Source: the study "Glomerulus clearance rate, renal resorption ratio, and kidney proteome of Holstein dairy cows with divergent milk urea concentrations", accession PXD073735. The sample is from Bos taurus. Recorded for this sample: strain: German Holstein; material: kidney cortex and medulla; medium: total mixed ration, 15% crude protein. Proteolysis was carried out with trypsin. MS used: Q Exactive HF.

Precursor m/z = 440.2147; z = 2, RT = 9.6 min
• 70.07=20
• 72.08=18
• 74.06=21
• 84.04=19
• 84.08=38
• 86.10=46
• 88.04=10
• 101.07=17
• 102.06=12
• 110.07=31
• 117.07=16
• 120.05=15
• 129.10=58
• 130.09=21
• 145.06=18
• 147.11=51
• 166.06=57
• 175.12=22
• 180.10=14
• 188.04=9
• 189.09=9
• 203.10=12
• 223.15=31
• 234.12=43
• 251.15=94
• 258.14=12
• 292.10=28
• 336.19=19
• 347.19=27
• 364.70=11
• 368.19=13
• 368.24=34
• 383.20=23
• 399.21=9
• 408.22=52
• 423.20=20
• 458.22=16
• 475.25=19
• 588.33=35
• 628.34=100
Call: SGM(+15.99)LQAEK, 0.99
Molecular formula: C35H62N10O14S
Calculated mass: 878.4168 Da
Mass error: -2.2 ppm
Explained intensity: 46%
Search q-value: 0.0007
From protein: Nucleoprotein TPR (TPR, A0AAA9T4R9)
Position in protein: 1392-1399
Peaks accounted for: immonium E-H2O 84.04 | immonium K-NH3 84.08 | immonium L/I 86.10 | immonium Q 101.07 | immonium E 102.06 | a2 117.07 | y1-H2O 129.10 | y1-NH3 130.09 | b2 145.06 | y1 147.11 | y2-H2O 258.14 | b3 292.10 | y6-CH4SO++ 336.19 | y3 347.19 | y6++ 368.19 | precursor-CH4SO++ 408.22 | y4-NH3 458.22 | y4 475.25 | y5 588.33